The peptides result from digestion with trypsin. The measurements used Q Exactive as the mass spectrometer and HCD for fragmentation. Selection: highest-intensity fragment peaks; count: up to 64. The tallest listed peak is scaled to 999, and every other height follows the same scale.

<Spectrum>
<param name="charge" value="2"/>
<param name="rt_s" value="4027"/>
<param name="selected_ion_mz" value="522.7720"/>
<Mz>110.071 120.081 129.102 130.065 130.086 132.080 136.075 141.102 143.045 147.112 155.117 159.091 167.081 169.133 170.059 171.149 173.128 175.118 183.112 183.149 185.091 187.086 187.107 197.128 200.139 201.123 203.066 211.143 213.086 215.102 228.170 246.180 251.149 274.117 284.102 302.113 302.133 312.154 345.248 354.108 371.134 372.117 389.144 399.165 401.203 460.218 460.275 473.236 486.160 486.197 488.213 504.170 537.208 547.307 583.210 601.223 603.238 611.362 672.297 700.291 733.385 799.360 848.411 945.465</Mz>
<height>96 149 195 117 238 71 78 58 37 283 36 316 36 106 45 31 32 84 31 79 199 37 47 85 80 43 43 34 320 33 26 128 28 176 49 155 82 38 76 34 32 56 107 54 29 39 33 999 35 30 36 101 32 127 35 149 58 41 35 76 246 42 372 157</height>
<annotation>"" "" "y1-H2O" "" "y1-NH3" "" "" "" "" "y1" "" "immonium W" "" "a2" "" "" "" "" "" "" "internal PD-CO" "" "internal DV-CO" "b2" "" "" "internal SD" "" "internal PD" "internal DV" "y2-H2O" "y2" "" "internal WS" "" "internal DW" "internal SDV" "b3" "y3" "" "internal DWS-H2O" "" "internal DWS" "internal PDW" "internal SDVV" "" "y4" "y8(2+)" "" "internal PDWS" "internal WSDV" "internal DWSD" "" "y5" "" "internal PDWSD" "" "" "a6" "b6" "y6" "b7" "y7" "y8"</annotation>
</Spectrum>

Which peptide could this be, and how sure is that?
{"VPDWSDVVK": 0.99}

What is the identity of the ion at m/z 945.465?
m/z 945.465 is assigned as y8, that is, the last 8 residues (PDWSDVVK), charge 1+.